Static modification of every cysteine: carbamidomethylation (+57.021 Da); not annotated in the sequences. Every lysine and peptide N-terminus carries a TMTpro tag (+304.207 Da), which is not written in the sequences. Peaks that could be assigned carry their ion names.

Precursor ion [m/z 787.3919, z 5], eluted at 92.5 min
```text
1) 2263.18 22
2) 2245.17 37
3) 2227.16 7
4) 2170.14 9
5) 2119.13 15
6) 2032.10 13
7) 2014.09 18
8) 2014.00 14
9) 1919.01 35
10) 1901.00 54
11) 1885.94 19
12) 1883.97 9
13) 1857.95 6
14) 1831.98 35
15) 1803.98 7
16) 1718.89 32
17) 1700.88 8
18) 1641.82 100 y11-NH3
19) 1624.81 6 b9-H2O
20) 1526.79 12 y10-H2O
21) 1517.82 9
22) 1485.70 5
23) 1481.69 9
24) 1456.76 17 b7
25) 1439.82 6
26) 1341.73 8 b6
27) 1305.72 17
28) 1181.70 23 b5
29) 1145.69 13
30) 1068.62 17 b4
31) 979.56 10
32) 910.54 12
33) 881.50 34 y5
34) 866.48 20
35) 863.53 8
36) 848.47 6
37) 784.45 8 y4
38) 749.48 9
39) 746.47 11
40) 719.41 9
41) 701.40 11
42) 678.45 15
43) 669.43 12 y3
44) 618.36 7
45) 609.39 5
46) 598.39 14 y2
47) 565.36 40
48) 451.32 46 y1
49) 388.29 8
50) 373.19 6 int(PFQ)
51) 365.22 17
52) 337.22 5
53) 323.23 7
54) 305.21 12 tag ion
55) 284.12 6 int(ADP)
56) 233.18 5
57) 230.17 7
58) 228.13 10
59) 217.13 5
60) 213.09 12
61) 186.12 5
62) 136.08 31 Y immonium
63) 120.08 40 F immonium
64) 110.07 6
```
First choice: TDDKICDADPFQMENVQCYLPDAFK [very likely]
Error: -0.5 ppm
Cleavages seen: 9 of 24
Precursor neutral mass: 3931.923 Da
Order not fixed by the main ion series: T1-K4, A8-L20

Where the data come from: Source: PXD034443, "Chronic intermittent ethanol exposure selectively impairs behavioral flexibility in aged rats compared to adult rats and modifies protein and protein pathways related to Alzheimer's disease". The sample derives from Rattus norvegicus. Sample conditions: material: hippocampus; time: aged (70 weeks old at start); tmt mix: ethanol gavage and water gavage rats; fraction: 23. The proteins were cleaved with trypsin. For these measurements the instrument was Q Exactive HF.